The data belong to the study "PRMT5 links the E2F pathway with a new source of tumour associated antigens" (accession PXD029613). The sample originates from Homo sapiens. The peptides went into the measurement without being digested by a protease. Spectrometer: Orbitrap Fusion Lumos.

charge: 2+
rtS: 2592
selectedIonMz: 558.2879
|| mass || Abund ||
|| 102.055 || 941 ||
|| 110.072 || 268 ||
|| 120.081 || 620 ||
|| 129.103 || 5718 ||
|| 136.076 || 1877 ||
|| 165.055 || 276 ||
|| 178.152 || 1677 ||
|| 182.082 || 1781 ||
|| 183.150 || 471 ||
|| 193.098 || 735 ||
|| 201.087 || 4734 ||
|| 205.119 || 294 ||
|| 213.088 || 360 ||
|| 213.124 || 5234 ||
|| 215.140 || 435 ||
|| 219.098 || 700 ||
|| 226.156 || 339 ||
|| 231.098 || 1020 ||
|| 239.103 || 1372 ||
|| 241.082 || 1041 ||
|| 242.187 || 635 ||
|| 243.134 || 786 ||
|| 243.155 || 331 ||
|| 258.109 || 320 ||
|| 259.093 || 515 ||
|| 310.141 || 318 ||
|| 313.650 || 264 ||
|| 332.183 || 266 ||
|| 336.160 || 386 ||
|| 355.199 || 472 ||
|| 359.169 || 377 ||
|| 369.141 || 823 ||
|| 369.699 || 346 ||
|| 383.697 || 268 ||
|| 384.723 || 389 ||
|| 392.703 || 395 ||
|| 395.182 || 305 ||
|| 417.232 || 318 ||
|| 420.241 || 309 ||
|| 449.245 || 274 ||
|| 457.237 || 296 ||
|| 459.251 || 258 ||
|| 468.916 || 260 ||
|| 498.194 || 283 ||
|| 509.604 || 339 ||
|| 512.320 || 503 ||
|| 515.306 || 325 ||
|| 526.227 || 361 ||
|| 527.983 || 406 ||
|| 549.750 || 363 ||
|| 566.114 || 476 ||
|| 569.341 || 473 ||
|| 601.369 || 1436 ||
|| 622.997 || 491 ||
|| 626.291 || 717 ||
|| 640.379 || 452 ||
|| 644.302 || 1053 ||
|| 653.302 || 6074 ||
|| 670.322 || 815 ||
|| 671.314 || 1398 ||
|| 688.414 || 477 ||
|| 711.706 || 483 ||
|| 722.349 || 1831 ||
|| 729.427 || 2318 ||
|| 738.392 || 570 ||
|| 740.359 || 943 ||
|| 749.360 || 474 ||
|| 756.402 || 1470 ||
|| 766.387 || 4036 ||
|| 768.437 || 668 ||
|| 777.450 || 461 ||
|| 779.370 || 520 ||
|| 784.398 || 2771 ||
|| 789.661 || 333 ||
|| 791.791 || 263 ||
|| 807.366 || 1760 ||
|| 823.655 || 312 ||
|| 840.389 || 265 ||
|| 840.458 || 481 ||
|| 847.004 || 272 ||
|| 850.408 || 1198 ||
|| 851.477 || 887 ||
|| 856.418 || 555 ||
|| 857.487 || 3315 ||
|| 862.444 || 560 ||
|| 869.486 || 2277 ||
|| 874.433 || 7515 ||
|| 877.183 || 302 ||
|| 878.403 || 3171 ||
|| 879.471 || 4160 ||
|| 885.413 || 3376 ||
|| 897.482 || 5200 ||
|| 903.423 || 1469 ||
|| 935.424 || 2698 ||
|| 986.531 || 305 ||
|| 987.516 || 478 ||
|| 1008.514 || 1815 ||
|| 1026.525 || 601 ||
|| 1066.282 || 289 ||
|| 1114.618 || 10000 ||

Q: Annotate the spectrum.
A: 219.098 = y(2)+ +EA | 332.183 = y(3)+ +L | 601.369 = y(5)+ +RL | 729.427 = y(6)+ +Q | 857.487 = y(7)+ +Q | 986.531 = y(8)+ +E | 259.093 = b(2)+ +EE | 671.314 = b(5)+ +QQR | 336.160 = b(5)++ | 784.398 = b(6)+ +L | 392.703 = b(6)++ | 897.482 = b(7)+ +L | 449.245 = b(7)++ | 1026.525 = b(8)+ +E | 201.087 = y(2)-H2O+ | 840.458 = y(7)-NH3+ | 420.241 = y(7)-H2O++ | 241.082 = b(2)-H2O+ | 369.141 = b(3)-H2O+ | 653.302 = b(5)-H2O+ | 766.387 = b(6)-H2O+ | 383.697 = b(6)-H2O++ | 879.471 = b(7)-H2O+ | 1008.514 = b(8)-H2O+ | 102.055 = a(1)+ | 231.098 = a(2)+ | 756.402 = a(6)+ | 869.486 = a(7)+ | 512.320 = internal RLLE

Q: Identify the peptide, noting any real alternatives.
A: EEQQRLLEA (confidence 0.99)

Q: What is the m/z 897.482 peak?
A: m/z 897.482 is due to b(7)+, that is, the first 7 residues (EEQQRLL), charge 1+.